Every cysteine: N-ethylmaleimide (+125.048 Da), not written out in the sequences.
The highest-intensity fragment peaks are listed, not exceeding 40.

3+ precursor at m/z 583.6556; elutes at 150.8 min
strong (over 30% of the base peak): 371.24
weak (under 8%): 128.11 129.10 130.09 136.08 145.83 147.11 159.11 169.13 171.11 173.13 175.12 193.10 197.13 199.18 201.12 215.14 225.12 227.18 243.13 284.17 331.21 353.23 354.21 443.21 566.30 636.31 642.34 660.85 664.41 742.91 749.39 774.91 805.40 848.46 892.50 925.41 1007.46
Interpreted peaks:
| m/z | ion |
|---|---|
| 147.11 | y1 |
| 284.17 | y2 |
| 664.41 | y6 |
| 892.50 | y8 |
| 243.13 | b2 |
| 443.21 | b4 |
| 129.10 | y1-H2O |
| 130.09 | y1-NH3 |
| 225.12 | b2-H2O |
| 128.11 | a1 |
| 215.14 | a2 |
Putative peptide: [Acetyl]-LSEAITSLNNPVALHK (35%)
Measured neutral mass: 1747.945 Da

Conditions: The sample originates from Drosophila melanogaster. Sample conditions: strain: S2R+; material: cells; genotype: control knockdown (lacZ dsRNA). Proteolytic enzyme: trypsin. Spectra were acquired by HCD fragmentation; the instrument was Q Exactive Plus.